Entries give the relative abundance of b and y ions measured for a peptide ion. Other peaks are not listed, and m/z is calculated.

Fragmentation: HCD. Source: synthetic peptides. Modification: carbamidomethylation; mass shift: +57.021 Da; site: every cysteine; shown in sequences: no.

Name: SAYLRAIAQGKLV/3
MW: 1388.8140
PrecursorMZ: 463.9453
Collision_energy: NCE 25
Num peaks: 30
118.086 2 y1
159.076 30 b2
231.170 5 y2
272.676 2 y5²⁺
296.166 2 b5²⁺
308.195 3 y6²⁺
322.140 4 b3
331.685 3 b6²⁺
359.265 1 y3
364.737 1 y7²⁺
388.227 1 b7²⁺
416.287 10 y4
423.745 1 b8²⁺
478.306 6 y9²⁺
487.775 1 b9²⁺
534.848 25 y10²⁺
544.345 8 y5
580.333 1 b11²⁺
591.325 1 b5
615.382 12 y6
616.380 100 y11²⁺
636.875 2 b12²⁺
651.898 9 y12²⁺
662.362 8 b6
728.466 1 y7
775.446 4 b7
799.504 1 y8
846.483 2 b8
974.542 1 b9
1031.563 1 b10

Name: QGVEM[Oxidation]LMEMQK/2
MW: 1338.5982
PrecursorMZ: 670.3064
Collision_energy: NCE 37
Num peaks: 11
147.113 100 y1
186.087 62 b2
275.171 52 y2
285.156 49 b3
406.212 94 y3
535.254 59 y4
666.295 85 y5
674.318 11 b6
779.379 70 y6
926.414 20 y7
1055.457 11 y8

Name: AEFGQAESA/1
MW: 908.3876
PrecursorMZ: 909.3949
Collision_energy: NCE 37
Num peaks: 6
177.087 17 y2
201.087 100 b2
348.155 23 b3
405.177 15 b4
533.235 11 b5
604.273 7 b6

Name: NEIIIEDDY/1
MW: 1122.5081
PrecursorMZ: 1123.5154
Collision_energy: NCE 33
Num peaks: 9
182.081 5 y1
244.093 68 b2
297.108 4 y2
357.177 100 b3
412.135 2 y3
470.261 23 b4
541.178 1 y4
583.345 2 b5
654.262 1 y5